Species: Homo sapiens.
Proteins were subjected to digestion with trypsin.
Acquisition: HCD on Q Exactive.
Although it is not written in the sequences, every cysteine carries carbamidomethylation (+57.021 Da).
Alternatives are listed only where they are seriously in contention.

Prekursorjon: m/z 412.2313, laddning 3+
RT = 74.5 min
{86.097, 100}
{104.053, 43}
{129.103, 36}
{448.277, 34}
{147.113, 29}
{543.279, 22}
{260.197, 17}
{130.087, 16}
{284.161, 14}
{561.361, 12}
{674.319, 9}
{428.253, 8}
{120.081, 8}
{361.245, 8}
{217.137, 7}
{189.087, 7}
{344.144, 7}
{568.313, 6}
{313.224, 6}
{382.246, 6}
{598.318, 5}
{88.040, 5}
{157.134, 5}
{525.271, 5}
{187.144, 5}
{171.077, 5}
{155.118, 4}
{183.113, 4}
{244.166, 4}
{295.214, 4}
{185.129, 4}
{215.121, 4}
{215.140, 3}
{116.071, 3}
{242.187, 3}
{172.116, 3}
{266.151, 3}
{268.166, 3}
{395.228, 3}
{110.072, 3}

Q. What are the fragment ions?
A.
147.113 y1
260.197 y2
361.245 y3
448.277 y4
561.361 y5
313.224 b3
428.253 b4
543.279 b5
674.319 b6
129.103 y1-H2O
130.087 y1-NH3
242.187 y2-H2O
183.113 b2-NH3
295.214 b3-H2O
525.271 b5-H2O
157.134 internal AL-CO
171.077 internal ST-H2O
185.129 internal AL
187.144 internal TL-CO
189.087 internal ST
215.140 internal TL
344.144 internal LDD
86.097 imm L/I
88.040 imm D
104.053 imm M

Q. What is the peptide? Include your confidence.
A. KALDDMISTLK [99%]